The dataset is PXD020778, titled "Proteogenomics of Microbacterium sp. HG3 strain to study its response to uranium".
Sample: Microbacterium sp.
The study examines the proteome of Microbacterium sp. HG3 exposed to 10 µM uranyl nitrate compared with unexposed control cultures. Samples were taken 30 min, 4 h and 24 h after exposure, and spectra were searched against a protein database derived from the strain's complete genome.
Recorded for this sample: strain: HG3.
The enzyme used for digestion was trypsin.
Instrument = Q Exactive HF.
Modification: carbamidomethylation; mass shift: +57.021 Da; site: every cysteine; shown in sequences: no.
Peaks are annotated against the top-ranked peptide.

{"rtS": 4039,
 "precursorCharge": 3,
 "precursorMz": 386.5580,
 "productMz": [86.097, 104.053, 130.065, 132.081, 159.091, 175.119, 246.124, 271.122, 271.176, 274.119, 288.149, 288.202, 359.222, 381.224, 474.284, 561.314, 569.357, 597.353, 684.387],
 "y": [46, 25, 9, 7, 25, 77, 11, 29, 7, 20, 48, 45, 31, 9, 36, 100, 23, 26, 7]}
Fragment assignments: Imm-L/I 86.10 | Imm-M 104.05 | Imm-W 159.09 | y(1) 175.12 | SW-28 internal 246.12 | b(2)-17 271.12 | y(2)-17 271.18 | SW internal 274.12 | b(2) 288.15 | y(2) 288.20 | a(3) 359.22 | y(3) 474.28 | y(4) 561.31 | a(5) 569.36 | b(5) 597.35 | b(6) 684.39
Proposed peptide: MRVPLSWLR 99%
Calculated monoisotopic mass: 1156.6539 Da; Cleavages seen: 5 of 8; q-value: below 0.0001; Observed mass: 1156.652 Da; Order not shown by the fragments: M1-R2, V3-L5